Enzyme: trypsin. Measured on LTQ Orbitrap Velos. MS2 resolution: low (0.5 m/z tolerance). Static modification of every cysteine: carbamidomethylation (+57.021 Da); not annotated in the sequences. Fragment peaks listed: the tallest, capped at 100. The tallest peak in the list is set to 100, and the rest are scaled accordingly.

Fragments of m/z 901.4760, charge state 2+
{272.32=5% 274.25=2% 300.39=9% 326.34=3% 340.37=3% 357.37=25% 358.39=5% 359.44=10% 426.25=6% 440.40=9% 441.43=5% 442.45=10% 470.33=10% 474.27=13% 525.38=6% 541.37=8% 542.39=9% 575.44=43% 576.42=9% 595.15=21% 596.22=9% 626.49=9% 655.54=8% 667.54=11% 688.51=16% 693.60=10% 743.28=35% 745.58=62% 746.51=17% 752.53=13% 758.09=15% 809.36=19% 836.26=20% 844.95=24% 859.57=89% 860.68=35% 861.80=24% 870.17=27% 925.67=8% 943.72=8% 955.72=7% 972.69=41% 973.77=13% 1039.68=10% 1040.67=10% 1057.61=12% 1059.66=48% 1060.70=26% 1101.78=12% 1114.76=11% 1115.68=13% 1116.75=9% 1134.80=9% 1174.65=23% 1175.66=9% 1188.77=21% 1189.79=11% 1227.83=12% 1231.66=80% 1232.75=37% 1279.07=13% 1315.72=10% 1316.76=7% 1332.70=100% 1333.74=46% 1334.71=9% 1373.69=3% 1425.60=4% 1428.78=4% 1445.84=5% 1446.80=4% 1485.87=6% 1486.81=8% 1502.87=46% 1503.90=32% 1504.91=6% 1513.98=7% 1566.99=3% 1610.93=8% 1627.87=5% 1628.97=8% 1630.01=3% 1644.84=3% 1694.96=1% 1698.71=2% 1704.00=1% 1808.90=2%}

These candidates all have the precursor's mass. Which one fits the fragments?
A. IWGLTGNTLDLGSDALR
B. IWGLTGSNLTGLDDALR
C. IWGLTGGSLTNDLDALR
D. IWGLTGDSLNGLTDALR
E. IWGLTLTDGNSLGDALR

Answer: D
Matched b and y ions per candidate: 13 for A, 14 for B, 12 for C, 23 for D and 11 for E.

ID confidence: 0.99
Ion assignments:
mz,ion
1332.70,y13
859.57,y8
1231.66,y12
745.58,y7
1059.66,y10
1502.87,y15
1333.74,y13 M+1
575.44,y5
972.69,y9
1232.75,y12 M+1
860.68,y8 M+1
743.28,b7 or y15-H2O 2+
1503.90,y15 M+1
1060.70,y10 M+1
357.37,b3
844.95,y16 2+
1174.65,y11
836.26,y16-H2O 2+
746.51,y7 M+1
688.51,y6
973.77,y9 M+1
474.27,y4
1227.83,b12
1057.61,b10
1114.76,b11
359.44,y3
442.45,a4
470.33,b4
1040.67,b10-NH3
1315.72,y13-NH3
1039.68,b10-H2O
576.42,y5 M+1
300.39,b2
1175.66,y11 M+1
1486.81,a15
943.72,b9
1610.93,b16-NH3
955.72,y9-NH3
1316.76,y13-NH3 M+1
1485.87,y15-NH3
1445.84,y14
1627.87,b16
358.39,b3 M+1
272.32,a2
1446.80,y14 M+1
1428.78,y14-NH3